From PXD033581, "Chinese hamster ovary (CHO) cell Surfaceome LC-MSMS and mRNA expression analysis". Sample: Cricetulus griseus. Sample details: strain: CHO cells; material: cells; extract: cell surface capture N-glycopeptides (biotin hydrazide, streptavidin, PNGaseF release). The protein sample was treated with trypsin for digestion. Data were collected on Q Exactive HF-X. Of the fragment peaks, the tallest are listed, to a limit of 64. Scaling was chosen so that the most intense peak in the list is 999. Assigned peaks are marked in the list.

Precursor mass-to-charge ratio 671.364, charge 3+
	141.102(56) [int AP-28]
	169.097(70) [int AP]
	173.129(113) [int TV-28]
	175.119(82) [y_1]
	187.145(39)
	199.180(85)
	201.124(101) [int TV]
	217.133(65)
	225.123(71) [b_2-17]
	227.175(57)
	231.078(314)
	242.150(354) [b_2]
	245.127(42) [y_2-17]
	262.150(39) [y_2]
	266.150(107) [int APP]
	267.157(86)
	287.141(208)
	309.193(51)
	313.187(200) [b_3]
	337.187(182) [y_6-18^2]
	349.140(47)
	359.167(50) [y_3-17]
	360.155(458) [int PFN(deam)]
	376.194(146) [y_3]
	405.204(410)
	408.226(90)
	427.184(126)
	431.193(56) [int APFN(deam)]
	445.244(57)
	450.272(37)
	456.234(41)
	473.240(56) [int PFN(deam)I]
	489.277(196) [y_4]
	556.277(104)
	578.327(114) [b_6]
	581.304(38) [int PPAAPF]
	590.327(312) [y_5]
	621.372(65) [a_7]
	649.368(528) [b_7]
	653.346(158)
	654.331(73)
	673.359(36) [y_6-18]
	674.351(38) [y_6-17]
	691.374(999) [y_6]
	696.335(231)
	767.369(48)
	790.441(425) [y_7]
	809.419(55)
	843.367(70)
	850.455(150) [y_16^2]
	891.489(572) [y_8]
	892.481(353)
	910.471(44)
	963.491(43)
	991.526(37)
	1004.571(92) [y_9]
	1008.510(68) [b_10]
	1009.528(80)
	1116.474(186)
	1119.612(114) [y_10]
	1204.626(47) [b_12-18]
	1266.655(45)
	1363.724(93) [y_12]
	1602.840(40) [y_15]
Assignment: LQAPPAAPFN(deam)ITVTTINSR, secure
Formula: C90H146N24O28; Theoretical neutral mass: 2011.0738 Da; Intensity explained: 65%; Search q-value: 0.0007; Neutral mass: 2011.070 Da; Residues whose order the peaks leave open: L1-Q2, P5-A6, P8-F9